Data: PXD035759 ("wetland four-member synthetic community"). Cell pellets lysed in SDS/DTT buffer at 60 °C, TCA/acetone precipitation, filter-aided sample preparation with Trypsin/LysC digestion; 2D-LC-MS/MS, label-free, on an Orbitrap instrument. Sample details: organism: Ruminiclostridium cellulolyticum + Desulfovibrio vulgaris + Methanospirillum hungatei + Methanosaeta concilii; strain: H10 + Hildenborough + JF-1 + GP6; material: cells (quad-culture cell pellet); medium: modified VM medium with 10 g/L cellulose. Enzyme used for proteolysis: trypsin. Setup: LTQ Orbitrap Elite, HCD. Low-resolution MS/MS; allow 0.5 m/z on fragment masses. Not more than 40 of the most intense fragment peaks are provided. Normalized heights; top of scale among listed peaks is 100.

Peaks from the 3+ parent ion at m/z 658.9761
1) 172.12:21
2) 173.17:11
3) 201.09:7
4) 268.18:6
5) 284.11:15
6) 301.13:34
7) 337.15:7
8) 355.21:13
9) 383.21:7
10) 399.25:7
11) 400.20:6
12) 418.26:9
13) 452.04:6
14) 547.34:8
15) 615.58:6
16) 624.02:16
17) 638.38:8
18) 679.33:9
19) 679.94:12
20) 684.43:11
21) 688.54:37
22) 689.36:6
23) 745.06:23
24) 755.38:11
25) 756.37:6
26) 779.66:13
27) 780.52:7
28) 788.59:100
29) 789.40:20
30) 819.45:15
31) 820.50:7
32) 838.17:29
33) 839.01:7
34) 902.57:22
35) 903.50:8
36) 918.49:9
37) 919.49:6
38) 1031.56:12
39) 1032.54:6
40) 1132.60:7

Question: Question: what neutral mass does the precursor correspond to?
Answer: 1973.906 Da, calculated as (m/z − 1.00728) × 3.

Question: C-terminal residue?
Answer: Arginine (R).

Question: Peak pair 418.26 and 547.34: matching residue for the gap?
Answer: Taking the difference yields 129.08, in agreement with glutamate (E), residue mass 129.04.

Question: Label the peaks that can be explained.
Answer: 418.26 -> y4, 547.34 -> y5 +E, 684.43 -> y6 +H, 755.38 -> y7 +A, 452.04 -> y8(2+) +F, 1031.56 -> y9 +E, 1132.60 -> y10 +T, 624.02 -> y11(2+) +N, 688.54 -> y12(2+) +E, 745.06 -> y13(2+) +I, 788.59 -> y14(2+) +S, 838.17 -> y15(2+) +V, 172.12 -> b2 +GN, 301.13 -> b3 +E, 679.33 -> y12-H2O(2+), 284.11 -> b3-NH3, 383.21 -> b4-NH3, 779.66 -> b14(2+) or y14-H2O(2+), 902.57 -> y8 or y16(2+), 756.37 -> y7 13C, 1032.54 -> y9 13C

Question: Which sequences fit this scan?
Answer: GNEVSIENTEFAHEGVSR
Chance of being right: 0.99
Other candidates: none